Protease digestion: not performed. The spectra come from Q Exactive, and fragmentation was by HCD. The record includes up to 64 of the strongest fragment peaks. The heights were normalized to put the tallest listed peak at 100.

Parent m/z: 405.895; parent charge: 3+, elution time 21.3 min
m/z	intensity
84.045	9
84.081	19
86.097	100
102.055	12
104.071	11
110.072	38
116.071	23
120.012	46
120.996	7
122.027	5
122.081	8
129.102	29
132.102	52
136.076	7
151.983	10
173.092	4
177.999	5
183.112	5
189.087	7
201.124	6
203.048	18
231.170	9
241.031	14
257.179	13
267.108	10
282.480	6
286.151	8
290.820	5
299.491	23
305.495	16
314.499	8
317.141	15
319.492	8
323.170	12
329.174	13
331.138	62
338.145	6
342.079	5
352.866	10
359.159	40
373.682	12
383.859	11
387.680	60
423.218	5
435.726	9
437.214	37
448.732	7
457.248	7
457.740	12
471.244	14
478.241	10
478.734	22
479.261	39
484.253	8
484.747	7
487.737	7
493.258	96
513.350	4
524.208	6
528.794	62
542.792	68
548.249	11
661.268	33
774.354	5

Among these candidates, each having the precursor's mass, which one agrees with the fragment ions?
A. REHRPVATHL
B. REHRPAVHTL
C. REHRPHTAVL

C fits best. The matched b and y ions number 4 for A, 4 for B and 6 for C.

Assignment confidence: confident, 98%
Assignments:
132.102,y1+
231.170,y2+
286.151,b2+
457.740,b7++
493.258,b8++
542.792,b9++
448.732,b7-H2O++
484.253,b8-H2O++
484.747,b8-NH3++
84.045,immonium E-H2O
86.097,immonium L/I
102.055,immonium E
110.072,immonium H